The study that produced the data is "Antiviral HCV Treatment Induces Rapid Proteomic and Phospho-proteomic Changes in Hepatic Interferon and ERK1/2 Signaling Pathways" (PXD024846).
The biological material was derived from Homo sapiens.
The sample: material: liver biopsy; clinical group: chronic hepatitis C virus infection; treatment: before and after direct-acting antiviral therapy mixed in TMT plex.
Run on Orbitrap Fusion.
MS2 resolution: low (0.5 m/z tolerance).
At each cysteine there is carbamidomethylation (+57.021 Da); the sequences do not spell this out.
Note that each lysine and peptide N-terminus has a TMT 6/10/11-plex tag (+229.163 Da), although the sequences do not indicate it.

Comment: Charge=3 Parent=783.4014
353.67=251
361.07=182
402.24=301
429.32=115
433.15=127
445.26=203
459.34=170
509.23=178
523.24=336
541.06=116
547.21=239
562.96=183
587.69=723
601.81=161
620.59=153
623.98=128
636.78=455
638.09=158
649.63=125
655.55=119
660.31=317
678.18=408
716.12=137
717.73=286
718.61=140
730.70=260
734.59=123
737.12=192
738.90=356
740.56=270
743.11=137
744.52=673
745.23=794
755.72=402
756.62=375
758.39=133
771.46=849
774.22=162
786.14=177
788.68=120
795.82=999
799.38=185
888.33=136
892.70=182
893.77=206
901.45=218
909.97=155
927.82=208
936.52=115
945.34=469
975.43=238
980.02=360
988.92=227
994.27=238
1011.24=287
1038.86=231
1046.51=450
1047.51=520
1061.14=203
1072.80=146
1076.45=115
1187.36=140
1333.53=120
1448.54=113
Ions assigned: 361.07 y3 | 402.24 b3-H3PO4++ | 459.34 b4-H3PO4++ | 523.24 b5-H3PO4++ | 547.21 y5 | 636.78 b6++ | 660.31 y6 | 730.70 b8++ | 734.59 b2 | 795.82 b10-H3PO4++ | 888.33 y8 | 901.45 b3 or b11++ | 945.34 b13-H3PO4++ | 975.43 y9 | 988.92 b14-H3PO4++ | 1076.45 y10 | 1333.53 y12
Best match: KFS(+79.97)NQETSVEIGESVR
Reliability: confident
Mods: phosphorylation on S3
Molecular formula: C92[13C]8H165N24[15N]2O36P
Monoisotopic mass: 2347.1827 Da
Intensity explained: 29%
Protein match: Ribose-phosphate pyrophosphokinase 2 (PRPS2, P11908)
Position in protein: 34-49
Measured neutral mass: 2347.182 Da
Order taken from the database: K1-F2, S3-N4, Q5-E6, V9-E10, G12-E13, S14-R16